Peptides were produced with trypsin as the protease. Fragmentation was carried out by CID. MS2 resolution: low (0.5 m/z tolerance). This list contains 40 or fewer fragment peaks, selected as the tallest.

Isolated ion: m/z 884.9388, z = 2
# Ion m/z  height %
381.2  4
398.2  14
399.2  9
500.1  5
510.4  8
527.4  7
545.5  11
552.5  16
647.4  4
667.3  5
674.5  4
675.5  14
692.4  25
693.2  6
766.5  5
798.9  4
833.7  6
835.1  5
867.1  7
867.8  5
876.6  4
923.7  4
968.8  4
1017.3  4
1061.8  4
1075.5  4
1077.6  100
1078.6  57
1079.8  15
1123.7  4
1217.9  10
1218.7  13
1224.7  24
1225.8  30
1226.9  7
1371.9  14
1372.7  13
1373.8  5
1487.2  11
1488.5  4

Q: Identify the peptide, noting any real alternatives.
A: PGQDFFPLTVDYLEK (0.99)

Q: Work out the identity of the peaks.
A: 1077.6 (y9) | 1078.6 (y9 isotope) | 692.4 (b6) | 1224.7 (y10) | 552.5 (y4) | 398.2 (b4) | 1371.9 (y11) | 675.5 (b6-NH3) | 545.5 (b5) | 1217.9 (b11) | 527.4 (b5-H2O) | 693.2 (b6 isotope) | 667.3 (y5) | 766.5 (y6) | 674.5 (b6-H2O) | 381.2 (b4-NH3)

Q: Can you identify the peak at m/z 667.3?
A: At m/z 667.3: y5, corresponding to the last 5 residues (DYLEK), charge 1+.